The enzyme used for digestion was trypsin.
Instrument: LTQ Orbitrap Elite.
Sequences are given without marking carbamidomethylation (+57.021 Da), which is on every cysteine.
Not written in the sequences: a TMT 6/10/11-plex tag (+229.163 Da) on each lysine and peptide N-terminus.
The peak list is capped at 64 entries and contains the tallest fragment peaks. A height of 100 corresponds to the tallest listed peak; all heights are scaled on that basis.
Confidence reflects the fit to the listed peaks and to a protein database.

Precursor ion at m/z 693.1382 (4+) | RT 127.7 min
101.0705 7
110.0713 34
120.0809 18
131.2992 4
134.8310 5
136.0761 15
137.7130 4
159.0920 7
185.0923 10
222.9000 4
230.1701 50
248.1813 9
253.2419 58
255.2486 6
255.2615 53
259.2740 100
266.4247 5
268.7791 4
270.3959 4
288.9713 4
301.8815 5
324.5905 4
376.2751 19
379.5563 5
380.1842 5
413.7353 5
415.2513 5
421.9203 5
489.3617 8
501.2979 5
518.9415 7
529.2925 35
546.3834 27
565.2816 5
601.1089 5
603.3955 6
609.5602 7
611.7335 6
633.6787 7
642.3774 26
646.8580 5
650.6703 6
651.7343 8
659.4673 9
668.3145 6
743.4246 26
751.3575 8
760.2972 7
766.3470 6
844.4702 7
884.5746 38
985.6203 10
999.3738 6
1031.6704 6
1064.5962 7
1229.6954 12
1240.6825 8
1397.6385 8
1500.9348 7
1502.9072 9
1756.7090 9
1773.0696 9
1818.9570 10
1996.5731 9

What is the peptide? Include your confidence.
ANNLTTTTAPFATNHTPQIGIK
Estimated confidence: high, 99%

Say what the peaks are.
immonium Q (101.0705), immonium H (110.0713), immonium F (120.0809), intact tag (230.1701), y1 (376.2751), b2 (415.2513), y2 (489.3617), a3 (501.2979), b3 (529.2925), y3 (546.3834), b4 (642.3774), y4 (659.4673), PFATNH internal (668.3145), b5 (743.4246), b6 (844.4702), y6 (884.5746), y7 (985.6203), y18(2+) (1064.5962)

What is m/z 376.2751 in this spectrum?
The ion observed at m/z 376.2751 is y1. It represents the last residue (K), charge 1+.

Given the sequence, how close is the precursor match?
The calculated value is m/z 693.1379, and the resulting error is +0.4 ppm.

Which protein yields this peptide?
DUF5580 domain-containing protein (MGAL_10B053419, A0A8B6D7Z3), residues 40 to 61 (shared; other genes: 1).